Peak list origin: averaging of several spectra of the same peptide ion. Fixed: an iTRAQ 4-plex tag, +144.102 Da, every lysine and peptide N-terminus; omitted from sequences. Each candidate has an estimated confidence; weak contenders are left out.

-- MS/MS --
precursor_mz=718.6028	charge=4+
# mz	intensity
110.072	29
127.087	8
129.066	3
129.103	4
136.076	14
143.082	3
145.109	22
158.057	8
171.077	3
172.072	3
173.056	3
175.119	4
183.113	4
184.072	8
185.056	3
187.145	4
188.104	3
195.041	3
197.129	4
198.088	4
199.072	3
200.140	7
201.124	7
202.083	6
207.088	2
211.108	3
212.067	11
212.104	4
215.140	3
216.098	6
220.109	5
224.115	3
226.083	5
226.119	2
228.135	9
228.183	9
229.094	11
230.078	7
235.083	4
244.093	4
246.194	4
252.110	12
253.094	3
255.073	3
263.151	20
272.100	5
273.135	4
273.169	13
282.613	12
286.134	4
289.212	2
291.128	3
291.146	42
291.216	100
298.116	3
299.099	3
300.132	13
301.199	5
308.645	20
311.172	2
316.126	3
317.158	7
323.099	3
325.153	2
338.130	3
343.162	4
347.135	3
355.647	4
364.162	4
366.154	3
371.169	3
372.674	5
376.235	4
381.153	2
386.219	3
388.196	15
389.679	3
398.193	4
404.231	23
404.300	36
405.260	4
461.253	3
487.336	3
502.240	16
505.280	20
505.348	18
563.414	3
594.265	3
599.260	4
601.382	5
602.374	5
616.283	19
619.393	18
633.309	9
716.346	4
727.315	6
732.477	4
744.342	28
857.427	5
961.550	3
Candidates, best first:
1) QDNNQLNNSMENHNINDLNTLK: confident
Modifications: only the fixed ones
Calculated monoisotopic mass: 2870.3821 Da
Explained intensity: 56%
Bonds covered: 12 of 21
Order taken from the database: N7-I15, N16-D17
Annotation: 110.072 is imm. H | 145.109 is tag ion | 184.072 is internal NS-H2O | 187.145 is internal TL-CO | 188.104 is internal NT-CO | 197.129 is internal TL-H2O | 198.088 is internal NT-H2O | 200.140 is internal LN-CO | 202.083 is internal NS | 215.140 is internal TL | 216.098 is internal NT | 224.115 is internal NH-CO | 226.083 is internal EN-H2O | 228.135 is internal LN | 229.094 is internal NN | 230.078 is internal DN | 244.093 is internal EN | 252.110 is internal NH | 273.169 is b1+ | 291.216 is y1+ | 298.116 is internal NNS-H2O | 316.126 is internal NNS | 343.162 is internal IND | 366.154 is internal NHN | 371.169 is b2-NH3+ | 381.153 is internal ENH | 388.196 is b2+ | 404.300 is y2+ | 487.336 is y3-H2O+ | 502.240 is b3+ | 505.348 is y3+ | 599.260 is b4-NH3+ | 601.382 is y4-H2O+ | 616.283 is b4+ | 619.393 is y4+ | 716.346 is a5+ | 727.315 is b5-NH3+ | 732.477 is y5+ | 744.342 is b5+ | 857.427 is b6+ | 961.550 is y7+

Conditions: Taxon: Plasmodium falciparum. The fragmentation method was HCD.